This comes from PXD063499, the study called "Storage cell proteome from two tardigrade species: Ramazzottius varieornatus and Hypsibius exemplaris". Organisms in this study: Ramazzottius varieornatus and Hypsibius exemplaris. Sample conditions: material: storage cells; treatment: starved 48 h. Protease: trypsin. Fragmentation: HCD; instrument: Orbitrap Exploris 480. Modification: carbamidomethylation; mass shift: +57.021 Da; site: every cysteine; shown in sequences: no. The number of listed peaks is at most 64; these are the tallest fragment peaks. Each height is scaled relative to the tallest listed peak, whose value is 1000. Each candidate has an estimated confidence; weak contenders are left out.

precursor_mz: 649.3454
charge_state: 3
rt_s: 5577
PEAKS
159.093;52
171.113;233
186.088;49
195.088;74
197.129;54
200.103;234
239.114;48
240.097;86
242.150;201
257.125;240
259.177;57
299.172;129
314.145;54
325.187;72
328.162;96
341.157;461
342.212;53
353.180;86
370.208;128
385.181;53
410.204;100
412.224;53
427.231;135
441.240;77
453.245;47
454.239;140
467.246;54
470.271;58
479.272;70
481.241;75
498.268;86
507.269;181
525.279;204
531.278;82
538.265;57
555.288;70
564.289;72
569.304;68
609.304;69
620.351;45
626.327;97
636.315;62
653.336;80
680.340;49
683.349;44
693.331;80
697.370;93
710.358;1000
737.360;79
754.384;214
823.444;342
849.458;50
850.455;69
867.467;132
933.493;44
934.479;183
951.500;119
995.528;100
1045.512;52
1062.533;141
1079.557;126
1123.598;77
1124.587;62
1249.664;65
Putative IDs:
#1 GIAQAGAQGIQQIGQALHGQ | 99%
Mods: none
Elemental formula: C82H136N28O27
Calculated monoisotopic mass: 1945.0130 Da
Precursor error: +0.7 ppm
Share of listed intensity explained: 75%
Bonds covered: 15 of 19
Stretches of unproven order: G1-I2, A5-G6, H18-Q20
Interpreted peaks: 341.157 = y3, 454.239 = y4, 525.279 = y5, 653.336 = y6, 710.358 = y7, 823.444 = y8, 412.224 = y8^2, 951.500 = y9, 1079.557 = y10, 1249.664 = y12, 171.113 = b2, 242.150 = b3, 370.208 = b4, 498.268 = b6, 569.304 = b7, 754.384 = b9, 867.467 = b10, 995.528 = b11, 186.088 = y2-18, 636.315 = y6-17, 693.331 = y7-17, 934.479 = y9-17, 1062.533 = y10-17, 353.180 = b4-17, 481.241 = b6-17, 680.340 = b8-17, 737.360 = b9-17, 849.458 = b10-18, 342.212 = a4, 470.271 = a6, 195.088 = internal HG, 200.103 = internal AQ, 257.125 = internal QQ, 299.172 = internal QGI, 314.145 = internal GAQG, 328.162 = internal AQAG, 427.231 = internal QGIQ